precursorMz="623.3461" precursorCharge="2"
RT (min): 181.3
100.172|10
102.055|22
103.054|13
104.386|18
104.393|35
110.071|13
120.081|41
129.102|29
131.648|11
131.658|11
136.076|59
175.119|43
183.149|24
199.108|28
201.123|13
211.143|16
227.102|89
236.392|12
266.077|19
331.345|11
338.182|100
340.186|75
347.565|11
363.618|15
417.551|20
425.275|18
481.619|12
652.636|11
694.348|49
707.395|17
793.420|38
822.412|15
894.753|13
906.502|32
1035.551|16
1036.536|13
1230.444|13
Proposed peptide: LPEIVAGLDYR
Confidence: confident, 99%
Modified residues: none
Formula: C57H92N14O17
Backbone bonds with an ion: 6 of 10
Neutral mass: 1244.678 Da
Order taken from the database: L1-P2, A6-D9
Assigned peaks: 102.06: immonium E, 136.08: immonium Y, 175.12: y1, 183.15: a2, 199.11: internal-PE-CO, 211.14: b2, 227.10: internal-PE, 338.18: y2, 340.19: b3, 694.35: y6, 793.42: y7, 906.50: y8, 1035.55: y9

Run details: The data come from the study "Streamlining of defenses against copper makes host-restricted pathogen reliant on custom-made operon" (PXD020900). Species sampled: Bordetella bronchiseptica. Sample details: material: cells; medium: Stainer-Scholte medium. The sample was digested using trypsin. Instrument: Q Exactive.